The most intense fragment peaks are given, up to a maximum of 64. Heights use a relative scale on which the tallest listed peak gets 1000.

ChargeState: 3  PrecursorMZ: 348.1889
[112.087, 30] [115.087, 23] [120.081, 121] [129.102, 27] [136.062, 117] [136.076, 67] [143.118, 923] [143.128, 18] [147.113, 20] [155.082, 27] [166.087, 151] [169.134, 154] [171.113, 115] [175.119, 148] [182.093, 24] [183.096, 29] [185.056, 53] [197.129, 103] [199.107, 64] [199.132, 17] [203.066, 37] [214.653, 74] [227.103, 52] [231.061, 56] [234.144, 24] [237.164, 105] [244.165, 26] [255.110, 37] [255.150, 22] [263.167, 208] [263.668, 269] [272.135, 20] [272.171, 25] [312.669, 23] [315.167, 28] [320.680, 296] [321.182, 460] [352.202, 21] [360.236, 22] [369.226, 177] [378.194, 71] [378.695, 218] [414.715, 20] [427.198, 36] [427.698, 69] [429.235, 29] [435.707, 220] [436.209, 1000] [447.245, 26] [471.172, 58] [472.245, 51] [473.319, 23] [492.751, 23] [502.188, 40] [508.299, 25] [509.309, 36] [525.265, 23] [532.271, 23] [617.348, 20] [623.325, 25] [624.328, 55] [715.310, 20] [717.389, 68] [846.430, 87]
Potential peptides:
#1 VPEEDLK(cam)R (confidence 0.40)
Observed mass: 1041.545 Da
Labelled peaks:
mz,ion
169.134,a2
175.119,y1
237.164,y3^2
197.129,b2
846.430,y6
717.389,y5
472.245,y7^2
112.087,imm(R-NH3)
315.167,y7^3
473.319,y3
360.236,y2
414.715,y6-H2O^2

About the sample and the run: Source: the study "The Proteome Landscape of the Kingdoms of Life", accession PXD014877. A survey of the proteomes of about 100 taxonomically diverse organisms from all kingdoms of life (bacteria, archaea, protists, fungi, plants, animals), measured with one standardized workflow using a microstructured chromatography column. Eukaryotic digests were split into 8 high-pH reversed-phase fractions, while prokaryotes were measured as single runs. The data are used to compare proteome composition across species and to train peptide property prediction. Sample details: organism: Gallus gallus; fraction: high-pH fraction 7. Digestion of the proteins employed trypsin. Mass spectrometer: Q Exactive. Fragmentation method: HCD.